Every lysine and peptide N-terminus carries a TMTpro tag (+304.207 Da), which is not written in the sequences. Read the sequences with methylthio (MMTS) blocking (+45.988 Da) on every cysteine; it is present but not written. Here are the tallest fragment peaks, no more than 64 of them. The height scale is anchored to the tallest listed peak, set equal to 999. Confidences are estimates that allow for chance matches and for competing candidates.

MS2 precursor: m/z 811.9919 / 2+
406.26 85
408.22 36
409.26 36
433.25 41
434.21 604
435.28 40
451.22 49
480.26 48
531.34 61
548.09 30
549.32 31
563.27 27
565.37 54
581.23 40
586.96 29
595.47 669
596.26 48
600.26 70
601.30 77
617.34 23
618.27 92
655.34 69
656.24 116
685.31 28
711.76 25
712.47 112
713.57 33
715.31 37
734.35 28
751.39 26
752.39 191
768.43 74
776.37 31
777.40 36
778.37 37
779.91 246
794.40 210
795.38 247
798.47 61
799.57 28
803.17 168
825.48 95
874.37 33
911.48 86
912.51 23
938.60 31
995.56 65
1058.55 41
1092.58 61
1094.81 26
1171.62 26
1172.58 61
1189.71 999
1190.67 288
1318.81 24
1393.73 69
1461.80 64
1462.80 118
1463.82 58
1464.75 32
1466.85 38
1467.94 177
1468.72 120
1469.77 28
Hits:
#1 EPPGLIFNK: near certain, 99%
PTMs: only the fixed ones
Calculated monoisotopic mass: 1621.9689 Da
Precursor mass error: +0.2 ppm
Explained intensity: 58%
Observed mass: 1621.969 Da
Residues the ladder does not order: none
Matched peaks:
a1	406.26
y1-H2O	433.25
b1	434.21
b1 isotope	435.28
y1	451.22
b2	531.34
y2	565.37
y8++	595.47
a3	600.26
b4	685.31
y3	712.47
y3 isotope	713.57
b5	798.47
b5 isotope	799.57
prec-H2O++	803.17
y4	825.48
b6	911.48
b6 isotope	912.51
y5	938.60
y6	995.56
b7	1058.55
y7	1092.58
y8	1189.71
y8 isotope	1190.67

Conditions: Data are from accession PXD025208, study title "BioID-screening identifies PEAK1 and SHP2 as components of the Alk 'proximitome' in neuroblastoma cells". organism=Homo sapiens. Experimental condition: strain: neuroblastoma cell line expressing inducible ALK-BirA*; material: cells; extract: streptavidin pull-down of biotinylated proteins. Digestion enzyme: trypsin. Which instrument and fragmentation? Orbitrap Fusion Lumos and CID. Fragment m/z values are accurate only to about 0.5.